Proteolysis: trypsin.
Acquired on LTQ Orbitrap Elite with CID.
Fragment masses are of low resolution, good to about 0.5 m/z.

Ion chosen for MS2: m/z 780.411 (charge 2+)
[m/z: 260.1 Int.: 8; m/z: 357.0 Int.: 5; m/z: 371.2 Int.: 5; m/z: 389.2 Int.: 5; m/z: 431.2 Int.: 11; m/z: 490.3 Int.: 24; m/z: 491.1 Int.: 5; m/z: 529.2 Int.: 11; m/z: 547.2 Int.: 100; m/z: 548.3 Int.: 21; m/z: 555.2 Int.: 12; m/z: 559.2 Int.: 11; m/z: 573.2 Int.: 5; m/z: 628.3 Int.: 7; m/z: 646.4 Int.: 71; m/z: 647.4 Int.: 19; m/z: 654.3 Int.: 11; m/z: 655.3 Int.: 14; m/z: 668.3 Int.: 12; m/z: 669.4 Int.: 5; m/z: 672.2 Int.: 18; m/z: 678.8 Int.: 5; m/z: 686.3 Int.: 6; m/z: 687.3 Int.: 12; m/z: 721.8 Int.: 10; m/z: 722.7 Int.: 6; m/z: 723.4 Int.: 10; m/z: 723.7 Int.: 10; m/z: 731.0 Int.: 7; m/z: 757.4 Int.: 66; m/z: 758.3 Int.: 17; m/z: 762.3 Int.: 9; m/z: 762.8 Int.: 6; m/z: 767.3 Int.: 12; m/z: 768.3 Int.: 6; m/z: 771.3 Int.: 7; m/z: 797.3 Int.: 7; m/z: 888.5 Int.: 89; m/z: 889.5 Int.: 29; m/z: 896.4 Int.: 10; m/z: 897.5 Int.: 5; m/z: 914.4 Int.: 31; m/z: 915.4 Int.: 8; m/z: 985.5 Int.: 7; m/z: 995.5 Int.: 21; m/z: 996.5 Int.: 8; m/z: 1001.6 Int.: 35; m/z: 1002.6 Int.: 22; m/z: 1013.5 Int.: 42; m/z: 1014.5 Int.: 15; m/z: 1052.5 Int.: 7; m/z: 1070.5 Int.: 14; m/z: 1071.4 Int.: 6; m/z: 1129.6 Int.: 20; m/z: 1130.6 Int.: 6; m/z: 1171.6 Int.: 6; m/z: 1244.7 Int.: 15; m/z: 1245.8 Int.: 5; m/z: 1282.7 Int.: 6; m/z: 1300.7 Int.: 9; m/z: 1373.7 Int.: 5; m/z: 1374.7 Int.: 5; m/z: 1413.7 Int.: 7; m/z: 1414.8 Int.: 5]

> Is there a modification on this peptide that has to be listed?
The answer is no.

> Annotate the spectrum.
260.1 [y2] | 371.2 [y3-H2O] | 389.2 [y3] | 431.2 [b4] | 490.3 [y4] | 491.1 [y4 M+1] | 529.2 [y5-H2O] | 547.2 [y5] | 548.3 [y5 M+1] | 559.2 [b5] | 628.3 [y6-H2O] | 646.4 [y6] | 647.4 [y6 M+1] | 654.3 [b6-H2O] | 655.3 [b6-NH3] | 672.2 [b6] | 687.3 [y12++] | 721.8 [y13-H2O++] | 731.0 [y13++] | 757.4 [a7 or y7-H2O] | 767.3 [b7-H2O] | 771.3 [precursor-H2O++] | 888.5 [y8] | 889.5 [y8 M+1] | 896.4 [b8-H2O] | 914.4 [b8] | 915.4 [b8 M+1] | 985.5 [a9] | 995.5 [b9-H2O] | 1001.6 [y9] | 1002.6 [y9 M+1] | 1013.5 [b9] | 1014.5 [b9 M+1] | 1052.5 [b10-H2O] | 1070.5 [b10] | 1071.4 [b10 M+1] | 1129.6 [y10] | 1130.6 [y10 M+1] | 1171.6 [b11] | 1244.7 [y11] | 1245.8 [y11 M+1] | 1282.7 [b12-H2O] | 1300.7 [b12] | 1373.7 [y12] | 1374.7 [y12 M+1] | 1413.7 [b13] | 1414.8 [b13 M+1]

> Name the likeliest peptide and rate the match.
  VSEDQLLEVGTEIK | 99%

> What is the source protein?
Large ribosomal subunit protein uL3 (rplC, A0A1S9H1K7, Rhizobium laguerreae), residues 85 to 98.

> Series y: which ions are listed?
y2, y3, y4, y5, y6, y8, y9, y10, y11, y12 and y13.